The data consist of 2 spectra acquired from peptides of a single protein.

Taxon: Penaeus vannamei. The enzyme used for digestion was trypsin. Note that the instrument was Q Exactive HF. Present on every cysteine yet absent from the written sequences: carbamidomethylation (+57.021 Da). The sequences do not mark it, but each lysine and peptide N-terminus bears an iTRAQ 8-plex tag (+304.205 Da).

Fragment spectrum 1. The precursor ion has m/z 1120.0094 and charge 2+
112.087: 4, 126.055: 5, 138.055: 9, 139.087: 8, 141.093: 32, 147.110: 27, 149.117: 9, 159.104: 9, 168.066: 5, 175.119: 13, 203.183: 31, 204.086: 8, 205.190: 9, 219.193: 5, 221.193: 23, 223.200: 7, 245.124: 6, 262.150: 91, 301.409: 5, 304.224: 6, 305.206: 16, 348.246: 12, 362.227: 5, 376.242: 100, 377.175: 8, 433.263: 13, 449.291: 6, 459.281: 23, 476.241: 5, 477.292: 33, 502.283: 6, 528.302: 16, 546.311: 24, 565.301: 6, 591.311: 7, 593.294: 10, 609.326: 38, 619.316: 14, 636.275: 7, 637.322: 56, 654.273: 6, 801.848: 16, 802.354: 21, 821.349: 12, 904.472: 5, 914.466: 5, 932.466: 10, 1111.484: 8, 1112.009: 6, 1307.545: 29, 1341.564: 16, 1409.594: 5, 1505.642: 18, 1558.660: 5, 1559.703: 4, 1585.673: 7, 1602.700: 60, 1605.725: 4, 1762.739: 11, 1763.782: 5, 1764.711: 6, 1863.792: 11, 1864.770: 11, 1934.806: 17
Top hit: ATCPPTPTCQGQCVDSR
Confidence in the match: 0.99
Alternatives: n/a
Fragment matches:
376.242 → b1
262.150 → y2
1602.700 → y14
637.322 → b3
609.326 → a3
477.292 → b2
1307.545 → y11
459.281 → b2-H2O
802.354 → y14(2+) isotope
1505.642 → y13
801.848 → y14(2+)
619.316 → b3-H2O
175.119 → y1
821.349 → y7
1863.792 → y16
1762.739 → y15
932.466 → b6
1111.484 → prec-NH3(2+)
377.175 → y3
636.275 → y5
1585.673 → y14-NH3
245.124 → y2-NH3
654.273 → y11(2+)
1763.782 → b13
476.241 → y4
914.466 → b6-H2O
112.087 → Imm-R-NH3

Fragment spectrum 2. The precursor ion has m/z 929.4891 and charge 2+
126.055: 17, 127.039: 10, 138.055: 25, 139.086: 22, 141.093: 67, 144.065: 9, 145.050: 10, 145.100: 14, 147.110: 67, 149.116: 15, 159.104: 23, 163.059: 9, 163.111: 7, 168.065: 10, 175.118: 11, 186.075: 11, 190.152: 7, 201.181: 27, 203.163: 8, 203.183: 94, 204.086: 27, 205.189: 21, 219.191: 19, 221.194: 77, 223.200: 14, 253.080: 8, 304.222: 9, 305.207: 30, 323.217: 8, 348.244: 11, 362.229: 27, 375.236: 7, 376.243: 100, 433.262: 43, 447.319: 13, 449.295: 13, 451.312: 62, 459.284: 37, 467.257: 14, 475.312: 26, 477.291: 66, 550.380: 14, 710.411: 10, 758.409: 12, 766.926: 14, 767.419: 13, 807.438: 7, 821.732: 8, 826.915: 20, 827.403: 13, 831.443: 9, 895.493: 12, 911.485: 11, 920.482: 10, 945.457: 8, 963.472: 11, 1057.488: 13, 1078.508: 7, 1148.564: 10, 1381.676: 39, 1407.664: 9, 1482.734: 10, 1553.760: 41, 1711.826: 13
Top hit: ATPTCQGQCVK
Confidence in the match: 0.99
Alternatives: n/a
Fragment matches:
376.243 → b1
477.291 → b2
451.312 → y1
1381.676 → y9
459.284 → b2-H2O
550.380 → y2
449.295 → a2
895.493 → y5
963.472 → b6
920.482 → prec-H2O(2+)
1482.734 → y10
710.411 → y3
1148.564 → b8
1407.664 → b10
945.457 → b6-H2O

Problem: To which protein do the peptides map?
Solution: Uncharacterized protein (C7M84_006141, A0A3R7PS80).

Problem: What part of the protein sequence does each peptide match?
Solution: ATCPPTPTCQGQCVDSR (201-217), ATPTCQGQCVK (364-374).

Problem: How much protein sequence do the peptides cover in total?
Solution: 4% of the protein: 28 of 735 residues.